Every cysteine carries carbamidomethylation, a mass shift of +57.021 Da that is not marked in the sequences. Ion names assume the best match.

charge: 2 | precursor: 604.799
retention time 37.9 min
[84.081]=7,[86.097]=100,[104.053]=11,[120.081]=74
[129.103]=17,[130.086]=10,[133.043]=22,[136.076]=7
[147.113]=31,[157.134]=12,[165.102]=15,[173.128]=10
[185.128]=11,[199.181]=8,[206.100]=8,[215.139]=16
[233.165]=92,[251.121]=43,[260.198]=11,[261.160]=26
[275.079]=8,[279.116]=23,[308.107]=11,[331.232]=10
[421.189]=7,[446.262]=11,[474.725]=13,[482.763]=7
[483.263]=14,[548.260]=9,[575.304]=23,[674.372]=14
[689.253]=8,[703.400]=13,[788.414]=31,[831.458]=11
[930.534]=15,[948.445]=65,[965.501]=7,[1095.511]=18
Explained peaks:
86.097  imm(L/I)
233.165  a2
120.081  imm(F)
948.445  y8
788.414  y7
147.113  y1
261.160  b2
575.304  y5
133.043  imm(C(cam))
1095.511  y9
129.103  y1-H2O
674.372  y6
474.725  y8²⁺
157.134  internal-AI-CO
446.262  y4
308.107  internal-FC
260.198  y2
185.128  internal-AI
130.086  y1-NH3
331.232  y3
548.260  y9²⁺
275.079  internal-CN
421.189  b3
84.081  imm(K-NH3)
Candidates, best first: {"IFCNVEDAIK": 0.90}
Modifications: only the fixed ones
Molecular formula: C53H85N13O17S
Intensity explained: 75%
Protein's organism: Psylliodes chrysocephalus
Precursor neutral mass: 1207.583 Da

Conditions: Source species: Psylliodes chrysocephalus. Sample details: material: whole body, adult females (pool of 4). Digestion protease: trypsin. Acquisition details: instrument Q Exactive, fragmentation HCD.